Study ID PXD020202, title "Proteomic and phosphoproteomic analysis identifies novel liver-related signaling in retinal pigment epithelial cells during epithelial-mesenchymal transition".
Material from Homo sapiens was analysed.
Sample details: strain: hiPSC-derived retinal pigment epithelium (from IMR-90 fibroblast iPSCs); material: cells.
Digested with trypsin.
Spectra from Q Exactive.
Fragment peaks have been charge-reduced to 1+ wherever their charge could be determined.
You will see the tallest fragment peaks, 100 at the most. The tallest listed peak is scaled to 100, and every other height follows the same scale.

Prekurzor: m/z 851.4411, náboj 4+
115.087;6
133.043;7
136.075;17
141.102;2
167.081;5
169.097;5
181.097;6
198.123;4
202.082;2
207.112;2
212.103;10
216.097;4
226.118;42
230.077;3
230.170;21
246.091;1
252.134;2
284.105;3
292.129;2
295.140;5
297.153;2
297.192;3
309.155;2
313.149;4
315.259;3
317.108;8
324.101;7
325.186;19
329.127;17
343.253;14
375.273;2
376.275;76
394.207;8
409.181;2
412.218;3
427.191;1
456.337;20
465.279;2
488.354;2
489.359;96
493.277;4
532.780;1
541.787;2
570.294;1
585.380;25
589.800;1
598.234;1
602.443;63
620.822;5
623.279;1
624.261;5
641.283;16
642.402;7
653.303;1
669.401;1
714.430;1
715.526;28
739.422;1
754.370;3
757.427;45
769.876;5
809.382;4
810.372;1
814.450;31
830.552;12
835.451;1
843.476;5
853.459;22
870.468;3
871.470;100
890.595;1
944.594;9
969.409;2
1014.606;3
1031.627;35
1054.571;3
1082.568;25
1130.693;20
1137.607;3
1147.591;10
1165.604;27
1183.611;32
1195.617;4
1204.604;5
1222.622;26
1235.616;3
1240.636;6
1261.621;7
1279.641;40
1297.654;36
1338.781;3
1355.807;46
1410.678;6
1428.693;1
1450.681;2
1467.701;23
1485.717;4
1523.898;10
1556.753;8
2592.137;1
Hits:
#1 (tmt)-LLEGDGGPNTGGMGAYC(cam)PAPQVSNDLLLK(tmt) - confident, 99%
Modifications: a TMT 6/10/11-plex tag on the N-terminus, carbamidomethylation on C17 and a TMT 6/10/11-plex tag on K29 | Explained intensity: 91% | Bond coverage: 24 of 28 | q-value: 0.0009 | From protein: Trifunctional purine biosynthetic protein adenosine-3 (GART, P22102) | Taxon: Homo sapiens | Neutral mass: 3401.735 Da
Fragment matches: 376.275 = y1 +K(tmt) | 489.359 = y2 +L | 602.443 = y3 +L | 715.526 = y4 +L | 830.552 = y5 +D | 944.594 = y6 +N | 1031.627 = y7 +S | 1130.693 = y8 +V | 1355.807 = y10 +PQ | 1523.898 = y12 +PA | 343.253 = b1 +(tmt)-L | 456.337 = b2 +L | 585.380 = b3 +E | 642.402 = b4 +G | 757.427 = b5 +D | 814.450 = b6 +G | 871.470 = b7 +G | 1082.568 = b9 +PN | 1183.611 = b10 +T | 1240.636 = b11 +G | 1297.654 = b12 +G | 1428.693 = b13 +M | 1485.717 = b14 +G | 1556.753 = b15 +A | 1014.606 = y7-17 | 1338.781 = y10-17 | 669.401 = y10-18^2 | 739.422 = b5-18 | 853.459 = b7-18 | 1165.604 = b10-18 | 1222.622 = b11-18 | 1279.641 = b12-18 | 1410.678 = b13-18 | 1467.701 = b14-18 | 315.259 = a1 | 843.476 = a7 | 1054.571 = a9 | 141.102 = int. PA-28 | 169.097 = int. PA | 198.123 = int. PQ-28 | 202.082 = int. SN | 212.103 = int. PN | 216.097 = int. NT | 226.118 = int. PQ | 230.077 = int. ND | 246.091 = int. GGM | 292.129 = int. GAY | 295.140 = int. PNT-18 | 297.153 = int. APQ | 313.149 = int. PNT | 317.108 = int. SND | 324.101 = int. YC(cam) | 325.186 = int. PQV | 329.127 = int. C(cam)PA | 394.207 = int. PAPQ | 412.218 = int. PQVS | 427.191 = int. PNTGG | 493.277 = int. PAPQV | 641.283 = int. PQVSND | 133.043 = C(cam) immonium | 136.075 = Y immonium | 230.170 = whole tag